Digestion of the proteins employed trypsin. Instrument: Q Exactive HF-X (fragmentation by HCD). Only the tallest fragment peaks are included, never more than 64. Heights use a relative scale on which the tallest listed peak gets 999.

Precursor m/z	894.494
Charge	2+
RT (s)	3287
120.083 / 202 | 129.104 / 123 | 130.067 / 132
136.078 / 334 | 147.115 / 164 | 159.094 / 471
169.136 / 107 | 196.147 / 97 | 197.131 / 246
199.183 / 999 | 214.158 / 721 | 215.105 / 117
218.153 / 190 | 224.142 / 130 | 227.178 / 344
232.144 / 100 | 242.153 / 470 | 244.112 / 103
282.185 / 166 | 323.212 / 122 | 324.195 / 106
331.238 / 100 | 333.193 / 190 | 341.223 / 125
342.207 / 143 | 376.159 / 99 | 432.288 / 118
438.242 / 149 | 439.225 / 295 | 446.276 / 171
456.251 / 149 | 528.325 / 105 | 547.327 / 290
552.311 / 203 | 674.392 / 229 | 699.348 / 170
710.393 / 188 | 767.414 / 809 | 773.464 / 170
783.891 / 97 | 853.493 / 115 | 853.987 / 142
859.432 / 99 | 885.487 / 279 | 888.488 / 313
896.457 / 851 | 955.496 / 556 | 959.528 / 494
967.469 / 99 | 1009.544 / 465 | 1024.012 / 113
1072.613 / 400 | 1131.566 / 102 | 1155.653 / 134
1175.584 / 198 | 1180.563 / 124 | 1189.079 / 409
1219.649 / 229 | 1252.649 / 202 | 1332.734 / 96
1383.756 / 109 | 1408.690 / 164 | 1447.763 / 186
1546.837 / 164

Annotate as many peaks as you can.
* 147.12 = y1+
* 218.15 = y2+
* 331.24 = y3+
* 432.29 = y4+
* 674.39 = y6+
* 773.46 = y7+
* 888.49 = y8+
* 959.53 = y9+
* 1072.61 = y10+
* 1219.65 = y11+
* 1332.73 = y12+
* 1447.76 = y13+
* 1546.84 = y14+
* 242.15 = b2+
* 341.22 = b3+
* 456.25 = b4+
* 129.10 = y1-H2O+
* 1155.65 = y11-CH4SO+
* 1383.76 = y13-CH4SO+
* 224.14 = b2-H2O+
* 323.21 = b3-H2O+
* 324.20 = b3-NH3+
* 438.24 = b4-H2O+
* 439.23 = b4-NH3+
* 552.31 = b5-NH3+
* 699.35 = b6-NH3+
* 214.16 = a2+
* 885.49 = precursor-H2O++
* 376.16 = int. DLM[Oxidation]

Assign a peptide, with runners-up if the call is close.
QIVDLM[Oxidation]LADVNQTLAK
Confidence: 99%

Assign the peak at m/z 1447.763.
m/z 1447.763: y13+, the last 13 residues (DLMLADVNQTLAK), charge 1+.

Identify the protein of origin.
ATP-dependent protease ATP-binding subunit clpL (C122C_1556, A0ABM9V7L8, Leuconostoc gasicomitatum), residues 621 to 636 (shared; other genes: 1).

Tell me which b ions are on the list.
b2, b3 and b4.

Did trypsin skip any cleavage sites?
It has none.